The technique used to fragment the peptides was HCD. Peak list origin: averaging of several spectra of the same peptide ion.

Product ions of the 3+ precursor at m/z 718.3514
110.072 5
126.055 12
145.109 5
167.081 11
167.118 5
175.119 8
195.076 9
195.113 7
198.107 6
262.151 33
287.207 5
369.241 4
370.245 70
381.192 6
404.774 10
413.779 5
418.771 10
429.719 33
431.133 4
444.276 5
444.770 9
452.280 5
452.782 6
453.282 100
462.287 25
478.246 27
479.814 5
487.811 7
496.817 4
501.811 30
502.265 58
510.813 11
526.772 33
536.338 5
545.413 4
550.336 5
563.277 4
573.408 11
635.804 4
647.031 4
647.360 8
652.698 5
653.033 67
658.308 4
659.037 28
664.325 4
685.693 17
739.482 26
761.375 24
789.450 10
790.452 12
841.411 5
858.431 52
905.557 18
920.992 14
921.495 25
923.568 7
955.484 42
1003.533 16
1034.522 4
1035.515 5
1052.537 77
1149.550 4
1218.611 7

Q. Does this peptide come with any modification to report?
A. Modified: yes (an iTRAQ 4-plex tag on the N-terminus, an iTRAQ 4-plex tag on K2, phosphorylation on S4 and phosphorylation on S6).

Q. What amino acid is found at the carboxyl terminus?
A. R, arginine.

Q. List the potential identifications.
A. (itraq4)-RK(itraq4)PS(ph)PS(ph)PPPPTATESR
Probability correct: 99%

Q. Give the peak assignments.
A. tag ion at 145.11 | int. PP-CO at 167.12 | y(1) at 175.12 | int. PP at 195.11 | y(2) at 262.15 | b(2)^2 at 287.21 | b(4)-H3PO4^2 at 370.25 | y(7)^2 at 381.19 | b(5)-H3PO4^2 at 418.77 | y(8)^2 at 429.72 | y(9)^2 at 478.25 | b(6)-H3PO4^2 at 502.27 | y(10)^2 at 526.77 | a(2) at 545.41 | y(5) at 563.28 | b(2) at 573.41 | y(6) at 664.33 | precursor-H3PO4^3 at 685.69 | b(4)-H3PO4 at 739.48 | y(7) at 761.38 | y(8)-NH3 at 841.41 | y(8) at 858.43 | y(9) at 955.48 | b(6)-H3PO4 at 1003.53 | y(10)-H2O at 1034.52 | y(10)-NH3 at 1035.52 | y(10) at 1052.54 | y(12)-H3PO4 at 1218.61

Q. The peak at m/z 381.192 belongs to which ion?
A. Assignment for m/z 381.192: y(7)^2, i.e. the last 7 residues (PTATESR), charge 2+.